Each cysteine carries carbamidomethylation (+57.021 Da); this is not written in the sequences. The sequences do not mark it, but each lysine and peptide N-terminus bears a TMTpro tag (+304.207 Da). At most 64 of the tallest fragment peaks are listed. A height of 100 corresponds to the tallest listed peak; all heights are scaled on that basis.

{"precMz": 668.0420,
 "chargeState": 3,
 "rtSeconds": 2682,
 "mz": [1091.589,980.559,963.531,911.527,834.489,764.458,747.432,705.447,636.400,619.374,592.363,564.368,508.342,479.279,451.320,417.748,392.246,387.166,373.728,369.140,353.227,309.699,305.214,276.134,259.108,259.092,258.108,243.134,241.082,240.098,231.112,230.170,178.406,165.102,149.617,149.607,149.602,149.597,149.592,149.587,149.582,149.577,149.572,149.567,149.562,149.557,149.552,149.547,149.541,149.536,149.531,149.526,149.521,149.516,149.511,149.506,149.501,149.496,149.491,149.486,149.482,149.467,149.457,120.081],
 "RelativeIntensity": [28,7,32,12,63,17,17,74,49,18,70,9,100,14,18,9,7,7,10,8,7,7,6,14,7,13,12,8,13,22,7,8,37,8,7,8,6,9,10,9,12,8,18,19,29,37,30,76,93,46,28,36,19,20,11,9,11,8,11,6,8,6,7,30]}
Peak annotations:
- 451.320: y1 +K
- 508.342: y2 +G
- 636.400: y3 +Q
- 764.458: y4 +Q
- 911.527: y5 +F
- 392.246: b1 +S
- 479.279: b2 +S
- 592.363: b3 +L
- 705.447: b4 +L
- 834.489: b5 +E
- 963.531: b6 +E
- 1091.589: b7 +Q
- 619.374: y3-NH3
- 747.432: y4-NH3
- 564.368: a3
- 240.098: int EQ-H2O
- 241.082: int EE-H2O
- 243.134: int LE
- 258.108: int EQ
- 259.092: int EE
- 276.134: int QF
- 120.081: immonium F
- 305.214: intact tag
Proposed peptide: SSLLEEQFQQGK (confident)
Precursor mass error: +0.7 ppm; Matched intensity: 47%; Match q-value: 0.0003; Protein match: Small ribosomal subunit protein eS8 (RPS8, P62241); Taxon: Homo sapiens; Neutral mass: 2001.104 Da; Cleavage: one end was not made by the enzyme; Order not fixed by the main ion series: none

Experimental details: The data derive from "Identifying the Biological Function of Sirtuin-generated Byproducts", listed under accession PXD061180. This one is from Homo sapiens. Sample details: strain: HCT116; material: cell lysate; extract: soluble fraction after 48-58 °C heat gradient; multiplexed treatments: water control, O-acetyl-ADP-ribose, ADP-ribose, nicotinamide, NAD, AMP (1 mM each). Protease: trypsin. The instrument was Orbitrap Fusion Lumos, and the fragmentation method was HCD.